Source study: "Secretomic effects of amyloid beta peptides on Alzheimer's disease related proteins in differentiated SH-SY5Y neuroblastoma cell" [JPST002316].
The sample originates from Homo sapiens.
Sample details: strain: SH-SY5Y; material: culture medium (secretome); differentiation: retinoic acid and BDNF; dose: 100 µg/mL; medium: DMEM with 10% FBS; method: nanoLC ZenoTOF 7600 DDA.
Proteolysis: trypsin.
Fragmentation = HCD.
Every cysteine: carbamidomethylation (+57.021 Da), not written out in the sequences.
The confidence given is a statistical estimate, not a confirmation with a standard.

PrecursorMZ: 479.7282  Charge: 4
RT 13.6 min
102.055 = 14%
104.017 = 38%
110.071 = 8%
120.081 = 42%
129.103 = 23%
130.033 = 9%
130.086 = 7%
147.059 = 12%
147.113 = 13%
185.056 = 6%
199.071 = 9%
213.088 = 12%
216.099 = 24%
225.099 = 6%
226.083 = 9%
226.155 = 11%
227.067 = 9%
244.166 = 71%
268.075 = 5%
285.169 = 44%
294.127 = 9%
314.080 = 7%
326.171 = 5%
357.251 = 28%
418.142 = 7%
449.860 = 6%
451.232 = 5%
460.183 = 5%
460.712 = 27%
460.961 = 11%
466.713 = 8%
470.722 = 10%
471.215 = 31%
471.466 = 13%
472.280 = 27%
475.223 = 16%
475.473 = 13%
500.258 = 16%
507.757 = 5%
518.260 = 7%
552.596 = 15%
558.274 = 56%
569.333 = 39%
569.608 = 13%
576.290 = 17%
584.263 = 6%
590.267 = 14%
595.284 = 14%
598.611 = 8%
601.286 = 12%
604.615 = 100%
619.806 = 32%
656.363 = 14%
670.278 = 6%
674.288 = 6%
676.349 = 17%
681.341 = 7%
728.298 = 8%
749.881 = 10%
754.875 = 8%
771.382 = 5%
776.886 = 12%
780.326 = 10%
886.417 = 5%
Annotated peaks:
147.113	y1 +K
244.166	y2 +P
357.251	y3 +L
472.280	y4 +D
569.333	y5 +P
285.169	y5++
656.363	y6 +S
771.382	y7 +D
886.417	y8 +D
507.757	y9++ +K
576.290	y10++ +H
619.806	y11++ +S
676.349	y12++ +L
451.232	y12+++
749.881	y13++ +F
500.258	y13+++
601.286	y15+++ +E(+14.02)C
418.142	b3 +NE(+14.02)C
674.288	b11++
449.860	b11+++
780.326	b13++ +PD
129.103	y1-H2O
130.086	y1-NH3
226.155	y2-H2O
475.223	parent-H2O++++
475.473	parent-NH3++++
213.088	int PD
225.099	int SH
326.171	int PDL
110.071	immonium H
120.081	immonium F
Suggested sequence: NE(+14.02)CFLSHKDDSPDLPK (85%)
Modifications: methylation on E2 | Elemental formula: C82H126N22O29S | Error: +2.9 ppm | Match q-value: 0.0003 | Source protein: Albumin (ALB, P02769) | Protein's organism: Bos taurus | Neutral mass: 1914.884 Da